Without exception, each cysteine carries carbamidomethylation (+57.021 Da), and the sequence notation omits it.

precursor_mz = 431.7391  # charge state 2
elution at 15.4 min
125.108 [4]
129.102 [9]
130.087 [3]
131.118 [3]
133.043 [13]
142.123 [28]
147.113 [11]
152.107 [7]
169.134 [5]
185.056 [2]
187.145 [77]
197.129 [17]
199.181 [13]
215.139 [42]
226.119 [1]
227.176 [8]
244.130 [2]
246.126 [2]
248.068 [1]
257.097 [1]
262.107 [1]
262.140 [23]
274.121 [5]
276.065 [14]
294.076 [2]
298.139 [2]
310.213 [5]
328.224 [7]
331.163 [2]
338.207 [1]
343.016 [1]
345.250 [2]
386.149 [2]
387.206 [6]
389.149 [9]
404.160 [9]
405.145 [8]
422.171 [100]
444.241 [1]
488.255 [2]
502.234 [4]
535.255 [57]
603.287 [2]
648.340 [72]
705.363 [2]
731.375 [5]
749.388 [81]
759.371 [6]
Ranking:
1) ITLICDK, probability 99%
Modifications: only the fixed ones; Calculated mass: 861.4630 Da; Error: +0.8 ppm; Share of listed intensity explained: 89%; Bonds covered: 6 of 6; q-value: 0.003; Source protein: Protein DIA2 (DIA2, Q08496); Residues: 428-434
Peak identities:
125.108 [4] "?"
129.102 [9] "y1-H2O"
130.087 [3] "y1-NH3"
131.118 [3] "?"
133.043 [13] "immonium C(cam)"
142.123 [28] "?"
147.113 [11] "y1"
152.107 [7] "?"
169.134 [5] "?"
185.056 [2] "?"
187.145 [77] "a2"
197.129 [17] "b2-H2O"
199.181 [13] "internal-LI-CO"
215.139 [42] "b2"
226.119 [1] "?"
227.176 [8] "internal-LI"
244.130 [2] "y2-H2O"
246.126 [2] "internal-IC-CO"
248.068 [1] "internal-CD-CO"
257.097 [1] "?"
262.107 [1] "?"
262.140 [23] "y2"
274.121 [5] "internal-IC"
276.065 [14] "internal-CD"
294.076 [2] "?"
298.139 [2] "?"
310.213 [5] "b3-H2O"
328.224 [7] "b3"
331.163 [2] "?"
338.207 [1] "?"
343.016 [1] "?"
345.250 [2] "?"
386.149 [2] "?"
387.206 [6] "internal-LIC"
389.149 [9] "internal-ICD"
404.160 [9] "y3-H2O"
405.145 [8] "y3-NH3"
422.171 [100] "y3"
444.241 [1] "?"
488.255 [2] "internal-TLIC"
502.234 [4] "internal-LICD"
535.255 [57] "y4"
603.287 [2] "?"
648.340 [72] "y5"
705.363 [2] "?"
731.375 [5] "y6-H2O"
749.388 [81] "y6"
759.371 [6] "?"

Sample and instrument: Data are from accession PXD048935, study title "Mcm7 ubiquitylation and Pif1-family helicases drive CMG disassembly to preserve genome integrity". Sample: Saccharomyces cerevisiae. Sample details: strain: W303 background; material: cell extract immunoprecipitate; time: mid S-phase; extract: IgG immunoprecipitation, gel lane cut into 40 slices. Cleaved with trypsin. For these measurements the instrument was Orbitrap Exploris 480.